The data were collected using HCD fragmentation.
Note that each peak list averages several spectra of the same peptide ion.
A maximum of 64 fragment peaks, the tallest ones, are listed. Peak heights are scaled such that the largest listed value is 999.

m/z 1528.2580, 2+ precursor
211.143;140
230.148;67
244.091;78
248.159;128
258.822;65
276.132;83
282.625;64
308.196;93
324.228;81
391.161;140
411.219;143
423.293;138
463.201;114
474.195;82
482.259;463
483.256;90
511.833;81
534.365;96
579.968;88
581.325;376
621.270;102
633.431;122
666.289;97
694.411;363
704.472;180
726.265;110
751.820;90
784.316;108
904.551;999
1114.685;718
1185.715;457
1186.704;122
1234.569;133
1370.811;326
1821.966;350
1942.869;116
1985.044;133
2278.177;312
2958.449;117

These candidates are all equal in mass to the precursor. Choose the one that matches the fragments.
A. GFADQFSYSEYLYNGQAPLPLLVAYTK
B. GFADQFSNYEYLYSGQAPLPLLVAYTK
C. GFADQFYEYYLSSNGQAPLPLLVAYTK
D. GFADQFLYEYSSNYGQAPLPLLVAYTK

(D)

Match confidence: secure
Assignments: PL internal at 211.143, y2-H2O at 230.148, DQ internal at 244.091, y2 at 248.159, b3 at 276.132, PLP internal at 308.196, LPL internal at 324.228, b4 at 391.161, y3 at 411.219, PLLV internal at 423.293, y4 at 482.259, y4 iso1 at 483.256, PLPLL internal at 534.365, y5 at 581.325, PLPLLV internal at 633.431, b6 at 666.289, y6 at 694.411, y8 at 904.551, y10 at 1114.685, y11 at 1185.715, y11 iso1 at 1186.704, b10 at 1234.569, y13 at 1370.811, y17 at 1821.966, y18 at 1985.044